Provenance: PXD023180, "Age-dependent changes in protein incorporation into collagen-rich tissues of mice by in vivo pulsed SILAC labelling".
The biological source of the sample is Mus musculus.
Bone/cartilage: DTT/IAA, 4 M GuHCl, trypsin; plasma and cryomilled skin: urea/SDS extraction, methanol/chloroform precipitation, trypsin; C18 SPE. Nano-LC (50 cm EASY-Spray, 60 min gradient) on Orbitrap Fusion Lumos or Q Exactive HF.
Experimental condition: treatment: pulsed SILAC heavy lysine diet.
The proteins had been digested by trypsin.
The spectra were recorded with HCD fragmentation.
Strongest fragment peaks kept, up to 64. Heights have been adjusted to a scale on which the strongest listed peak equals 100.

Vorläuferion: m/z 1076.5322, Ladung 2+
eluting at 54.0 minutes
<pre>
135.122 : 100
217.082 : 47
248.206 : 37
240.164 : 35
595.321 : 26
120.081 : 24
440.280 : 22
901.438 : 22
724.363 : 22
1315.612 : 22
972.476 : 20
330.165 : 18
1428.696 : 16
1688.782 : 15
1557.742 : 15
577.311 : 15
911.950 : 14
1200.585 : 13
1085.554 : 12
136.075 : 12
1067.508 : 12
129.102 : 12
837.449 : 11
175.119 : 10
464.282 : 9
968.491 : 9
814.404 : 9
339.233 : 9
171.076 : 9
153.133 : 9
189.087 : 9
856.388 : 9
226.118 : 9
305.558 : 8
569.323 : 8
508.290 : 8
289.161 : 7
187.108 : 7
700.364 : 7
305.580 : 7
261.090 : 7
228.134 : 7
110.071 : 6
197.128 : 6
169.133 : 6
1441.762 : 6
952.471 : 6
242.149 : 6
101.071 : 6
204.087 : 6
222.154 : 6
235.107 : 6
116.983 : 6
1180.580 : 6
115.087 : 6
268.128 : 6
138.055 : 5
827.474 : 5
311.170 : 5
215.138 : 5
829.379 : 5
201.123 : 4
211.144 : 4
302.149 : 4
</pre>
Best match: SELK(+6)MEIDDLASNMETVSK(+6) 99%
Modifications: a heavy SILAC label on K4 and a heavy SILAC label on K19 | Formula: C76[13C]12H150N22O35S2 | Calculated monoisotopic mass: 2151.0478 Da | Cleavages seen: 17 of 18 | Organism: Mus musculus | Order not fixed by the main ion series: S1-E2
Assigned peaks:
153.13 y1
240.16 y2
339.23 y3
440.28 y4
569.32 y5
700.36 y6
814.40 y7
901.44 y8
972.48 y9
1085.55 y10
1200.59 y11
1315.61 y12
1428.70 y13
1557.74 y14
1688.78 y15
911.95 y16^2
968.49 y17^2
217.08 b2
330.17 b3
464.28 b4
595.32 b5
724.36 b6
837.45 b7
952.47 b8
1067.51 b9
1180.58 b10
135.12 y1-18
222.15 y2-18
577.31 b5-18
189.09 a2
187.11 internal-VS
201.12 internal-TV
248.21 internal-LK(+6)
261.09 internal-ME
508.29 internal-ELK(+6)M